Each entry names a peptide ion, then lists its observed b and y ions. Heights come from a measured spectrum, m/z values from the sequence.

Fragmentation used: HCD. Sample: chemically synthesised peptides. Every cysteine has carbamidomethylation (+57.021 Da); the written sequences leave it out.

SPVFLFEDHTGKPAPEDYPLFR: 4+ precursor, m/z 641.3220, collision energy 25
175.119 [0.02] (y1)
185.092 [0.29] (b2)
266.666 [0.12] (y4(2+))
284.160 [0.23] (b3)
431.229 [0.09] (b4)
518.759 [0.21] (y8(2+))
532.324 [0.14] (y4)
543.279 [0.04] (y14(3+))
544.313 [0.04] (b5)
581.621 [0.07] (y15(3+))
602.803 [0.05] (y10(2+))
623.300 [0.02] (b17(3+))
673.658 [0.20] (y17(3+))
677.655 [0.04] (b18(3+))
695.388 [0.07] (y5)
711.353 [0.46] (y18(3+))
728.367 [0.02] (b13(2+))
745.886 [0.05] (y13(2+))
760.376 [1.00] (y19(3+))
763.886 [0.05] (b14(2+))
793.399 [0.57] (y20(3+))
810.414 [0.05] (y6)
814.415 [0.05] (y14(2+))
825.750 [0.07] (y21(3+))
871.928 [0.02] (y15(2+))
934.447 [0.04] (b17(2+))
935.451 [0.04] (b8)
939.457 [0.04] (y7)
1009.984 [0.05] (y17(2+))
1015.978 [0.04] (b18(2+))
1036.510 [0.07] (y8)
1066.526 [0.04] (y18(2+))

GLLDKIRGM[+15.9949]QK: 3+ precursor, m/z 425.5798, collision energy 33
147.113 [0.18] (y1)
171.113 [0.22] (b2)
275.171 [0.04] (y2)
284.197 [0.03] (b3)
318.168 [0.02] (y5(2+))
374.710 [0.07] (y6(2+))
438.758 [0.45] (y7(2+))
479.228 [0.05] (y4)
496.271 [0.78] (y8(2+))
552.813 [1.00] (y9(2+))
609.355 [0.01] (y10(2+))
635.329 [0.06] (y5)
748.413 [0.14] (y6)
876.508 [0.04] (y7)
991.535 [0.04] (y8)

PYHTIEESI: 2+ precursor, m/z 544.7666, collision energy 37
110.071 [0.48] (Imm-H)
132.102 [1.00] (y1)
219.134 [0.80] (y2)
250.119 [0.08] (b4(2+))
371.182 [0.12] (b6(2+))
398.182 [0.47] (b3)
499.230 [0.56] (b4)
612.314 [0.11] (b5)
741.357 [0.23] (b6)
870.399 [0.15] (b7)

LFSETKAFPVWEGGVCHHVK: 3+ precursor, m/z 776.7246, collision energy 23
147.113 [0.14] (y1)
246.181 [0.07] (y2)
261.160 [0.37] (b2)
390.203 [0.08] (y6(2+))
447.224 [0.43] (y8(2+))
511.271 [0.08] (b9(2+))
511.745 [0.14] (y9(2+))
520.299 [0.09] (y4)
560.805 [0.08] (b10(2+))
604.785 [0.70] (y10(2+))
680.330 [0.15] (y5)
702.846 [0.52] (y12(2+))
706.377 [0.09] (b6)
718.366 [0.12] (b12(2+))
811.898 [0.27] (y14(2+))
836.420 [0.28] (y7)
893.441 [0.97] (y8)
924.483 [0.28] (b8)
926.470 [0.28] (y16(2+))
990.991 [0.12] (y17(2+))
1022.484 [0.43] (y9)
1034.507 [1.00] (y18(2+))
1041.996 [0.15] (b18(2+))
1091.531 [0.27] (b19(2+))
1120.604 [0.61] (b10)
1306.683 [0.11] (b11)
1307.631 [0.11] (y11)

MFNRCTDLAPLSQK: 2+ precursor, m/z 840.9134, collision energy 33
147.113 [0.16] (y1)
275.171 [0.08] (y2)
279.116 [0.02] (b2)
362.203 [0.37] (y3)
463.186 [0.04] (b7(2+))
475.287 [0.04] (y4)
519.728 [0.02] (b8(2+))
549.260 [0.04] (b4)
555.247 [0.04] (b9(2+))
572.340 [0.61] (y5)
603.773 [0.06] (b10(2+))
643.377 [0.08] (y6)
660.315 [0.02] (b11(2+))
756.461 [0.07] (y7)
775.393 [0.02] (y13(2+))
810.339 [0.03] (b6)
871.488 [0.02] (y8)
925.365 [0.56] (b7)
1038.450 [0.28] (b8)
1109.487 [1.00] (b9)
1206.539 [0.02] (b10)
1319.624 [0.22] (b11)
1406.656 [0.13] (b12)
1534.714 [0.05] (b13)

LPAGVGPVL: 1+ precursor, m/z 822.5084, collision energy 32
211.144 [0.20] (b2)
231.170 [0.06] (y2)
282.181 [0.08] (b3)
328.223 [0.52] (y3)
339.203 [0.57] (b4)
385.245 [0.71] (y4)
438.271 [1.00] (b5)
484.313 [0.13] (y5)
495.293 [0.57] (b6)
541.334 [0.23] (y6)
592.345 [0.11] (b7)
612.372 [0.07] (y7)
691.414 [0.66] (b8)
709.424 [0.63] (y8)

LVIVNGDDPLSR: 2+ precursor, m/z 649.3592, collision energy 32
175.119 [0.07] (y1)
213.160 [1.00] (b2)
262.151 [0.03] (y2)
326.244 [0.39] (b3)
425.312 [0.04] (b4)
437.207 [0.02] (y8(2+))
472.288 [0.84] (y4)
486.741 [0.02] (y9(2+))
587.315 [0.19] (y5)
702.342 [0.06] (y6)
759.363 [0.34] (y7)
873.406 [0.92] (y8)
972.474 [0.64] (y9)
1085.559 [0.38] (y10)
1184.627 [0.02] (y11)

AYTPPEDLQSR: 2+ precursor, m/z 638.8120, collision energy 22
235.108 [0.09] (b2)
336.155 [0.12] (b3)
422.712 [0.02] (y7(2+))
471.238 [1.00] (y8(2+))
521.762 [0.31] (y9(2+))
844.416 [0.07] (y7)
941.469 [0.22] (y8)
1042.516 [0.04] (y9)

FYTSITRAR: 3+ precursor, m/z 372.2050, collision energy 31
175.119 [0.34] (y1)
246.156 [0.05] (y2)
252.156 [0.01] (y4(2+))
308.698 [0.04] (y5(2+))
311.139 [0.02] (b2)
352.214 [0.16] (y6(2+))
402.738 [1.00] (y7(2+))
435.229 [0.01] (b7(2+))
484.270 [0.57] (y8(2+))
503.305 [0.03] (y4)
616.389 [0.02] (y5)
703.421 [0.03] (y6)

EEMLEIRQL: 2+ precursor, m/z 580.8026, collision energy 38
132.102 [0.03] (y1)
259.092 [0.49] (b2)
260.160 [0.05] (y2)
390.133 [0.06] (b3)
416.262 [0.40] (y3)
529.346 [0.82] (y4)
658.388 [1.00] (y5)
771.472 [0.60] (y6)
901.445 [0.01] (b7)
902.513 [0.42] (y7)
1031.555 [0.03] (y8)

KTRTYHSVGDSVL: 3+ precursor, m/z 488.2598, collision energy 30
132.102 [0.61] (y1)
231.170 [0.03] (y2)
394.214 [0.04] (b6(2+))
433.229 [0.01] (y4)
437.730 [0.08] (b7(2+))
487.264 [0.14] (b8(2+))
515.775 [0.07] (b9(2+))
573.289 [0.43] (b10(2+))
616.805 [1.00] (b11(2+))
617.315 [0.58] (y11(2+))
650.362 [0.02] (b5)
666.339 [0.31] (b12(2+))
667.839 [0.02] (y12(2+))
787.421 [0.07] (b6)
874.453 [0.01] (b7)

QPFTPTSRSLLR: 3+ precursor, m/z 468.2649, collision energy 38
175.119 [0.53] (y1)
226.119 [0.01] (b2)
288.203 [0.15] (y2)
366.230 [0.07] (y6(2+))
401.287 [0.04] (y3)
416.754 [0.09] (y7(2+))
465.280 [1.00] (y8(2+))
488.319 [0.17] (y4)
515.804 [0.21] (y9(2+))
589.338 [0.55] (y10(2+))
637.864 [0.06] (y11(2+))
929.553 [0.02] (y8)